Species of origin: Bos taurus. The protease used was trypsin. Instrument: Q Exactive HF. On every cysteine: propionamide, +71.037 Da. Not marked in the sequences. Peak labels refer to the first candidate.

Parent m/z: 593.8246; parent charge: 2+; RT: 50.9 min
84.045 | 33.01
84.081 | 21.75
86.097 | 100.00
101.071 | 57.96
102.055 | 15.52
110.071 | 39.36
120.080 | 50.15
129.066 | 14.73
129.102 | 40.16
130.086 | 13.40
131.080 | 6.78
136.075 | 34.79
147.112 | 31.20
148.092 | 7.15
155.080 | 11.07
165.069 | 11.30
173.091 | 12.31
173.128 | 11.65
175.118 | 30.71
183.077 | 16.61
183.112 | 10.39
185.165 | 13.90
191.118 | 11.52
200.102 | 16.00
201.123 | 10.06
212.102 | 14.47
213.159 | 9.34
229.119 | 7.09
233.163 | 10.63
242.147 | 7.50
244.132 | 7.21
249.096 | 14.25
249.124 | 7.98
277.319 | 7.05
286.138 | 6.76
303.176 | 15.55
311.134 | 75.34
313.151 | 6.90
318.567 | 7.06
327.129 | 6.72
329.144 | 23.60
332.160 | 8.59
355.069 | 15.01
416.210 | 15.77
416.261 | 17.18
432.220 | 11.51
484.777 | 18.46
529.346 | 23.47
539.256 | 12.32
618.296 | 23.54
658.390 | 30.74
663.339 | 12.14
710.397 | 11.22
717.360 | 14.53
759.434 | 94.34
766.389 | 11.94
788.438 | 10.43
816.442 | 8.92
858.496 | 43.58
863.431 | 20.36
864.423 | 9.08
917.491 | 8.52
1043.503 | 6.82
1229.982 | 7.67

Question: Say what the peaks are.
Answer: immonium L/I (86.097), y6 (759.434), b3-H2O (311.134), immonium Q (101.071), y7 (858.496), immonium E-H2O (84.045), y5 (658.390), y1 (175.118), b3 (329.144), y4 (529.346), y8-H2O(2+) (484.777), y3 (416.261), b2-H2O (183.077), internal AQ (200.102), y2 (303.176), a1 (102.055), a2 (173.091), internal VT-CO (173.128), internal VT-H2O (183.112), internal VT (201.123), internal LQ (242.147)

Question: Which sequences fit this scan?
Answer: EAQVTELLQR
Assignment confidence: very strong, 99%

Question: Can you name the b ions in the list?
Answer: b3.

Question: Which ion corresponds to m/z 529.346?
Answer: m/z: 529.346 | Ion: y4 | Description: the last 4 residues (LLQR), charge 1+

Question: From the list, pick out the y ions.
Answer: y1, y2, y3, y4, y5, y6 and y7.